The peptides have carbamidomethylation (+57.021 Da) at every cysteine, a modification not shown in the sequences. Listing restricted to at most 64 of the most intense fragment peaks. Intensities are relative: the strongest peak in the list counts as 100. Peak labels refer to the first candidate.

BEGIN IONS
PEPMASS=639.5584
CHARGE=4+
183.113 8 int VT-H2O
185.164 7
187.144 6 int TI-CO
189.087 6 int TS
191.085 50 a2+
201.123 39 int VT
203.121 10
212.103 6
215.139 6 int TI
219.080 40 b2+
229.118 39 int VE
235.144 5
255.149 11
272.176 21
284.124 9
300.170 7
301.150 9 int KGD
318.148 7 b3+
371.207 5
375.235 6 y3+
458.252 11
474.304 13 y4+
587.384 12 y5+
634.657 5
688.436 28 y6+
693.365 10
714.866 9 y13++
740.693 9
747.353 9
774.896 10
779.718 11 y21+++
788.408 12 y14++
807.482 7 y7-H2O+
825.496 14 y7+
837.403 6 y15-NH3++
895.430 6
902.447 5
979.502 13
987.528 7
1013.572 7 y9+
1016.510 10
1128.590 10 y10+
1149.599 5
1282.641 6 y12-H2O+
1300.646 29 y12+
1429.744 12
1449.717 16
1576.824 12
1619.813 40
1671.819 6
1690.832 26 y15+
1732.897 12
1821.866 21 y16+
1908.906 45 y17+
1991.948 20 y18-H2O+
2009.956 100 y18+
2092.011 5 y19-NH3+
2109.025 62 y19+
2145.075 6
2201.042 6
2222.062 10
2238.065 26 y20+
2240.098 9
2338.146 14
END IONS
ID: SMVEVTSMDFKGDDSTHTIVSLR
Reliability: near certain, 99%
Mods: none | Calculated monoisotopic mass: 2554.2043 Da | Precursor error: +0.1 ppm | Backbone bonds with an ion: 17 of 22 | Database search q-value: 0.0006 | Observed mass: 2554.204 Da

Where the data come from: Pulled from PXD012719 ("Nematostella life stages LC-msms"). The sample analysed here came from Nematostella vectensis. Proteolysis: trypsin. Data were collected on Q Exactive. These are deconvoluted peaks, so an ion of higher charge, the precursor included, can appear at its 1+ m/z.